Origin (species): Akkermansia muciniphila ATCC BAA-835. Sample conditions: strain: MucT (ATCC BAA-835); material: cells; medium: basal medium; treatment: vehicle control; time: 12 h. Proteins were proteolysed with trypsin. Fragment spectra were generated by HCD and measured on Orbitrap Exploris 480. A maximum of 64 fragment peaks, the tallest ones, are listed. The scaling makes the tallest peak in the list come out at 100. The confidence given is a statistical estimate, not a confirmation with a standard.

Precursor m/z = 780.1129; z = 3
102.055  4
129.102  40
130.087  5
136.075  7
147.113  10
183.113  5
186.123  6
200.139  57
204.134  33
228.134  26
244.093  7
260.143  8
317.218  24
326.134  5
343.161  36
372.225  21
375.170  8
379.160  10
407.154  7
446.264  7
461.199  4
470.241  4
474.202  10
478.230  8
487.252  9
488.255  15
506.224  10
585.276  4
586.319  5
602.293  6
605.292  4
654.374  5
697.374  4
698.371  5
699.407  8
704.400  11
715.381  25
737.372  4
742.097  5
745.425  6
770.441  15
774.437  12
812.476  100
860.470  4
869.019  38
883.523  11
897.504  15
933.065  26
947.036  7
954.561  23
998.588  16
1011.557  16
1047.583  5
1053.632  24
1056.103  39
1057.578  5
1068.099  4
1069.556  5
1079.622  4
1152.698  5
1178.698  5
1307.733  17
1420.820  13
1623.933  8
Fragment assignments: y1 = 147.113, y2 = 204.134, y3 = 317.218, y4 = 446.264, y15 = 1623.933, y15²⁺ = 812.476, y16²⁺ = 869.019, y17²⁺ = 933.065, y18²⁺ = 998.588, y19²⁺ = 1056.103, y19³⁺ = 704.400, y20³⁺ = 742.097, b2 = 228.134, b3 = 343.161, b4 = 474.202, b5 = 602.293, b6 = 715.381, b16²⁺ = 897.504, b17²⁺ = 947.036, b18²⁺ = 1011.557, b19²⁺ = 1068.099, y1-H2O = 129.102, y1-NH3 = 130.087, y2-H2O = 186.123, y19-NH3²⁺ = 1047.583, b3-NH3 = 326.134, b5-NH3 = 585.276, b6-H2O = 697.374, a2 = 200.139, precursor-NH3³⁺ = 774.437, int MK = 260.143, int DMK = 375.170, int IDMK = 488.255, imm(E) = 102.055
Peptide candidates:
#1 NIDMKIPLVVRLEGTNVEIGK	99%
Modified residues: none; Monoisotopic mass: 2337.3090 Da; Explained intensity: 71%; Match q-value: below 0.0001; Protein match: Succinate--CoA ligase [ADP-forming] subunit beta (sucC, B2UMH5); Protein positions: 345-365; Residues the ladder does not order: P7-N16
Likely interfering peptide: AGDYVVALAIVDPQK [z=2] - b3 = 244.093, y3 = 372.225, b4 = 407.154, y4 = 487.252, b5 = 506.224, y5 = 586.319, b6 = 605.292, y6 = 699.407, y7 = 770.441, y8 = 883.523, y9 = 954.561, y10 = 1053.632, y11 = 1152.698